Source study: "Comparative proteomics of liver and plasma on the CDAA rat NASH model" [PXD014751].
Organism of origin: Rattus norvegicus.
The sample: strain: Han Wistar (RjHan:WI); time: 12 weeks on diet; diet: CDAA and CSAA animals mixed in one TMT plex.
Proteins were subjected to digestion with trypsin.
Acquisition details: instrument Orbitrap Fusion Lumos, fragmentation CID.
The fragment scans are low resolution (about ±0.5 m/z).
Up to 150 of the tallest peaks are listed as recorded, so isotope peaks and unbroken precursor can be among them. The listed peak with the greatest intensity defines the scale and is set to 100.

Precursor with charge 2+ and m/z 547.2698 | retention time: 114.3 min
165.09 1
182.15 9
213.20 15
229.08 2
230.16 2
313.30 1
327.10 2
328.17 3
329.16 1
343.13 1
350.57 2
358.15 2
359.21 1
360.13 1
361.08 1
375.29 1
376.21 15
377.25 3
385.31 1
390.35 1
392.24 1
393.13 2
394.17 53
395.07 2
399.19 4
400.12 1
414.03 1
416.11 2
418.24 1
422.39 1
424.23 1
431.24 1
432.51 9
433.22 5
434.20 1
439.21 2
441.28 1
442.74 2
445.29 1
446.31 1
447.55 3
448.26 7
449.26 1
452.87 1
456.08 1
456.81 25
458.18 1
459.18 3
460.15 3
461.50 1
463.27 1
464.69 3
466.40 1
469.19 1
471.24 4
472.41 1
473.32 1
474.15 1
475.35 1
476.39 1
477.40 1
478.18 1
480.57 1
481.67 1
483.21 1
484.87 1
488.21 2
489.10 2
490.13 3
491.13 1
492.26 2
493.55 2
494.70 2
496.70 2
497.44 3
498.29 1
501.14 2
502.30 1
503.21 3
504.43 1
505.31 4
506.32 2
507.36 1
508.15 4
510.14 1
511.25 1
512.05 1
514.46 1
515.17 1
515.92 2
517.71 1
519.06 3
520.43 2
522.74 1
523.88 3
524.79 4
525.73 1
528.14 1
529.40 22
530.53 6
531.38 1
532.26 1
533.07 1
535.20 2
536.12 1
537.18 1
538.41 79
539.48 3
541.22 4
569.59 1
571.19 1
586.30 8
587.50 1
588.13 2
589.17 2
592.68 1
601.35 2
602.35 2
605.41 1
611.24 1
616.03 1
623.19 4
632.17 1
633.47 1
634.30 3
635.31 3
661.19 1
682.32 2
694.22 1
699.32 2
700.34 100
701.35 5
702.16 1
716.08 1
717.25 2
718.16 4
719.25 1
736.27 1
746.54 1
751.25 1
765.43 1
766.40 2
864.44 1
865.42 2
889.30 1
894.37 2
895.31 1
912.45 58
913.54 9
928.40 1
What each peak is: y1+ +Y (182.15); y3+ +PD (394.17); y4+ +N (508.15); y5+ +D (623.19); b2+ +(tmt)-QI (471.24); b3+ +D (586.30); b4+ +N (700.34); b6+ +PD (912.45); y3-H2O+ (376.21); y4-H2O+ (490.13); b4-H2O+ (682.32); precursor-H2O++ (538.41); y3-H2O+ 13C (377.25); y3+ 13C (395.07); b2+ 13C (472.41); y4-H2O+ 13C (491.13); b3+ 13C (587.50); b4+ 13C (701.35); b6+ 13C (913.54)
Interpretation: (tmt)-QIDNPDY 98%
PTMs: a TMT 6/10/11-plex tag on the N-terminus | Formula: C45[13C]4H73N10[15N]O17 | Error: -3.7 ppm | Bond coverage: 4 of 6 | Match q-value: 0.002 | Protein's organism: Rattus norvegicus | Termini: one end was not made by the enzyme | Stretches of unproven order: Q1-I2, P5-D6